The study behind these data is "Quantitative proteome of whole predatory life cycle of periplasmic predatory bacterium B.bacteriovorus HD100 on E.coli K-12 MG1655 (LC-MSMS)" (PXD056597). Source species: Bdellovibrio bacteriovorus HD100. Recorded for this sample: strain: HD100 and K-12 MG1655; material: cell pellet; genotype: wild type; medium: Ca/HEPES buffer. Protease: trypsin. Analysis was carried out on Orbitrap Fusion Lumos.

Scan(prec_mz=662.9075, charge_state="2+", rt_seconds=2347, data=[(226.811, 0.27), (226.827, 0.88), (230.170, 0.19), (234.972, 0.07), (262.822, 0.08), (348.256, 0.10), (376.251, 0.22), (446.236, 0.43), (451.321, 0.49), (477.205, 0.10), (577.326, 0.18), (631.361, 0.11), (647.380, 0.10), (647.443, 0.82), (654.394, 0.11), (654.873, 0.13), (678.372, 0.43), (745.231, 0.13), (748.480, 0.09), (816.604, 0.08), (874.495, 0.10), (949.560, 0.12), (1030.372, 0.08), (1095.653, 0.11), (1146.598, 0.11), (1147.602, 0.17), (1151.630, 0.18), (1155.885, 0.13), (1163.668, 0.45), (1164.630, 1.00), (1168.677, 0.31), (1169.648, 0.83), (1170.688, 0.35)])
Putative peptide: [TMTpro]-ASNTPVK[TMTpro], probability 90%
Calculated mass: 1323.8007 Da
Mass error: -0.2 ppm
Share of listed intensity explained: 30%
Source protein: Uncharacterized protein (Bd2649, Q6MJW7)
Organism: Bdellovibrio bacteriovorus
Precursor neutral mass: 1323.800 Da
Peaks accounted for:
647.443	y3
451.321	y1
678.372	b4
376.251	b1
577.326	b3
949.560	y6
654.394	p-NH3 2+
874.495	b6
348.256	a1
748.480	y4